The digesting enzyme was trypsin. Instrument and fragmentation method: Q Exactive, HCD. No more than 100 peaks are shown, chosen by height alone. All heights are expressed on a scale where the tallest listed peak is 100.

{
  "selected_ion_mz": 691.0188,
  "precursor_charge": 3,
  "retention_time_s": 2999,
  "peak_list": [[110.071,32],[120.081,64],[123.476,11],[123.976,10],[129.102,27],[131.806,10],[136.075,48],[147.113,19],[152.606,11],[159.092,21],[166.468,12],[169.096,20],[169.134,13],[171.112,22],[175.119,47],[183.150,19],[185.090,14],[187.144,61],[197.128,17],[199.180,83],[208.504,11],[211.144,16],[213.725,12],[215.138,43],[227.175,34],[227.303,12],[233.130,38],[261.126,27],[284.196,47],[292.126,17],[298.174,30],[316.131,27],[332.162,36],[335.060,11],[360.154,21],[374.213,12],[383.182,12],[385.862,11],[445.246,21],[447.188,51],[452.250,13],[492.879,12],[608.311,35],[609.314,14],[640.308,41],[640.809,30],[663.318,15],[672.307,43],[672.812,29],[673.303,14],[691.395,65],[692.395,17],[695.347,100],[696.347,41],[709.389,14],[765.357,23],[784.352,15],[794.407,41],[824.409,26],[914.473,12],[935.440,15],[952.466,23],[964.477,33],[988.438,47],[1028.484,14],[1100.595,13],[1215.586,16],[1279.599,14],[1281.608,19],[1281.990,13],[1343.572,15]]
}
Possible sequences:
  IIGFSPIPAM(ox)SM(ox)VSYAAGAR (prob. 99%)
Modifications: oxidation on M10 and oxidation on M12 | Chemical formula: C92H147N23O27S2 | Calculated mass: 2070.0278 Da | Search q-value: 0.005 | Neutral mass: 2070.035 Da
Annotation: 120.081 F immonium; 136.075 Y immonium; 175.119 y1+; 199.180 a2+; 227.175 b2+; 284.196 b3+; 292.126 int GFS; 298.174 int SPI; 316.131 int PAM(ox); 332.162 int FSP; 374.213 y4+; 445.246 y5+; 608.311 y6+; 609.314 y6+ 13C; 640.308 y13-CH4SO++; 640.809 y13-CH4SO++ 13C; 672.307 y13++; 672.812 y13++ 13C; 695.347 y7+; 696.347 y7+ 13C; 794.407 y8+; 964.477 y10-CH4SO+; 1028.484 y10+; 1279.599 y13-CH4SO+